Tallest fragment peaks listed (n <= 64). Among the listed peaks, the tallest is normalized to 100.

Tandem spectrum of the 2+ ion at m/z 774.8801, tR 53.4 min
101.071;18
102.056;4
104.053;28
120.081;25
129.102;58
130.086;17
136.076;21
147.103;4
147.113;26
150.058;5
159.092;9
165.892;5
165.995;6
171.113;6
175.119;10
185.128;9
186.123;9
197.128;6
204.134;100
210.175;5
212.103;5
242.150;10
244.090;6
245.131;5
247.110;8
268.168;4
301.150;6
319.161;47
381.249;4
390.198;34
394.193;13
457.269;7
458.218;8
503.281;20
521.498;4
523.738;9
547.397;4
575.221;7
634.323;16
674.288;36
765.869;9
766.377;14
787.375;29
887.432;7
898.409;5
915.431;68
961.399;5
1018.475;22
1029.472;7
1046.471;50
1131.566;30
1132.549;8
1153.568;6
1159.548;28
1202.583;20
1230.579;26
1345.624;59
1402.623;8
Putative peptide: REC(+57.02)EVLQMLADGK (very strong)
Mods: carbamidomethylation on C3
Elemental formula: C63H109N19O22S2
Theoretical neutral mass: 1547.7436 Da
Precursor error: +1.3 ppm
Protein: DNA-binding response regulator (degU, A3KLC2)
Position in protein: 169-181
Measured neutral mass: 1547.746 Da
Residues the ladder does not order: R1-E4
Identified fragments:
y1: 147.11
y2: 204.13
y3: 319.16
y4: 390.20
y5: 503.28
y6: 634.32
b4: 575.22
b5: 674.29
b6: 787.38
b6^2: 394.19
b7: 915.43
b7^2: 458.22
b8: 1046.47
b8^2: 523.74
b9: 1159.55
b10: 1230.58
b11: 1345.62
b12: 1402.62
y1-18: 129.10
y1-17: 130.09
y2-18: 186.12
y3-18: 301.15
b7-17: 898.41
a7: 887.43
a8: 1018.48
a9: 1131.57
precursor-18^2: 765.87
precursor-17^2: 766.38
int LA: 185.13
int LQ: 242.15
int ADG: 244.09
int ML: 245.13
Imm-Q: 101.07
Imm-E: 102.06
Imm-M: 104.05

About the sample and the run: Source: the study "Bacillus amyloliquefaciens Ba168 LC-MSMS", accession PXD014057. The sample was sourced from Bacillus amyloliquefaciens. Culture supernatant proteins precipitated with ammonium sulfate, FASP digestion with trypsin, C18 desalting; nanoLC-MS/MS on C18 (60 min gradient) with Q Exactive, positive mode, data-dependent top10 HCD. The sample: strain: Ba168 (CGMCC 6462); material: culture supernatant proteins; medium: inorganic nitrogen medium (glucose, ammonium sulfate); time: 72 h; extract: ammonium sulfate precipitate, tryptic digest. Digestion of the proteins employed trypsin. Acquisition was done on Q Exactive.